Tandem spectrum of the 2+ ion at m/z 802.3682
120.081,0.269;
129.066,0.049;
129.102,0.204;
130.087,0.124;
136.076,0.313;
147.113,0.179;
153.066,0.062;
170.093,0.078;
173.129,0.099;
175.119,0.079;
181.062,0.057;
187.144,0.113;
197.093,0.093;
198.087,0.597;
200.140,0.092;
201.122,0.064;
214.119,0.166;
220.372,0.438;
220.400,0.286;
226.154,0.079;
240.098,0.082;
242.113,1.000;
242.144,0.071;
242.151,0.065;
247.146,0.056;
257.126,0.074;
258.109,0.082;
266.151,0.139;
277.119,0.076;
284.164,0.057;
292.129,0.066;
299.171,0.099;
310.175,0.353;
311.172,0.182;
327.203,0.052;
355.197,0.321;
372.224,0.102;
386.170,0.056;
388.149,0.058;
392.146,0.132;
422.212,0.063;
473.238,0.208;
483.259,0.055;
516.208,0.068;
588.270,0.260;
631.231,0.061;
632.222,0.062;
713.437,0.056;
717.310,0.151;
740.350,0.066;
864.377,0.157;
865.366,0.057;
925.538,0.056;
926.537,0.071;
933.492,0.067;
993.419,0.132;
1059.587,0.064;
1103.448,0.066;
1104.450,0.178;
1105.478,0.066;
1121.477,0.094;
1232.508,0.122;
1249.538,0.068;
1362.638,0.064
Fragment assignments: 120.081 = immonium F; 129.102 = y1-H2O+; 130.087 = y1-NH3+; 136.076 = immonium Y; 147.113 = y1+; 214.119 = a2+; 240.098 = internal QE-H2O; 242.113 = b2+; 242.151 = internal LQ; 257.126 = internal QQ; 258.109 = internal QE; 277.119 = internal EF; 310.175 = y2+; 327.203 = a3+; 355.197 = b3+; 392.146 = internal FED; 473.238 = y3+; 483.259 = b4+; 588.270 = y4+; 717.310 = y5+; 740.350 = b6+; 864.377 = y6+; 993.419 = y7+; 1104.450 = y8-NH3+; 1121.477 = y8+; 1232.508 = y9-NH3+; 1249.538 = y9+
Sequence: (+26.02)-TNLQQEFEDYYK [highly likely]
Modifications: an acetaldehyde adduct on the N-terminus; Calculated mass: 1602.7202 Da; Explained intensity: 56%; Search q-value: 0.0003; Organism: Plasmodium falciparum; Order taken from the database: T1-N2

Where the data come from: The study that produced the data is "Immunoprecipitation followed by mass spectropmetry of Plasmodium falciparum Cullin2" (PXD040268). The biological material was derived from Plasmodium falciparum 3D7. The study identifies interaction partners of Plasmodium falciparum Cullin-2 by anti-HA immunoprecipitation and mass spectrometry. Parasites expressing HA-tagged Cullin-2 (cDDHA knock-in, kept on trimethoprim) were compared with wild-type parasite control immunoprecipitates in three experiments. The peptides result from digestion with trypsin. Fragmentation by HCD; spectra measured on Q Exactive HF.